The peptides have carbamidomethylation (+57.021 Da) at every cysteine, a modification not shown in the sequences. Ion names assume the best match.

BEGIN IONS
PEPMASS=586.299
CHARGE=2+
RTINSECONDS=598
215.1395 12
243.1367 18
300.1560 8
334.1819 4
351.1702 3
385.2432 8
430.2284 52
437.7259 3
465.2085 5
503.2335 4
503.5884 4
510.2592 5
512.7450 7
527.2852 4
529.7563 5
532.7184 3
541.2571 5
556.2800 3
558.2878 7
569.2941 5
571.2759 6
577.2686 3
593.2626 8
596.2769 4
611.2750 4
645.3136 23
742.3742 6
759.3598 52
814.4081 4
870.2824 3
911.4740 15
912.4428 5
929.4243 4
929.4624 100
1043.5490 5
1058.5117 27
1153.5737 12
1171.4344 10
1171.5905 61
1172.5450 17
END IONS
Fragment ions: y4 = 430.2284; y5 +Q = 558.2878; y6 +S = 645.3136; y7 +N = 759.3598; y9 +GL = 929.4624; y10 +E = 1058.5117; y10 2+ = 529.7563; b2 +IE = 243.1367; b3 +G = 300.1560; b5 +LN = 527.2852; b7 +SQ = 742.3742; y5-NH3 = 541.2571; y9-H2O = 911.4740; y9-NH3 = 912.4428; b5-NH3 = 510.2592; a2 = 215.1395; p = 1171.5905
Hits:
1. IEGLNSQPEGK (0.99)
PTMs: none
Chemical formula: C49H82N14O19
Monoisotopic mass: 1170.5881 Da
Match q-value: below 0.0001
Source protein: Sulfatase (Amuc_0953, B2UQQ0)
Protein positions: 92-102
Taxon: Akkermansia muciniphila
Measured neutral mass: 1170.583 Da
Order not fixed by the main ion series: P8-K11

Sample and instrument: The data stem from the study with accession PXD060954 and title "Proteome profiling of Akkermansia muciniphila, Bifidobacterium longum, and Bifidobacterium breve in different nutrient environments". Organism: Akkermansia muciniphila ATCC BAA-835. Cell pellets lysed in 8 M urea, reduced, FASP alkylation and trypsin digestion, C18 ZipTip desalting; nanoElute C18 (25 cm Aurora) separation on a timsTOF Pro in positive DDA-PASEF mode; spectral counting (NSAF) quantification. Recorded for this sample: strain: ATCC BAA-835; treatment: monoculture; medium: BHI base medium; material: cell pellet; time: 24 h. Digestion enzyme: trypsin. Which instrument? timsTOF Pro.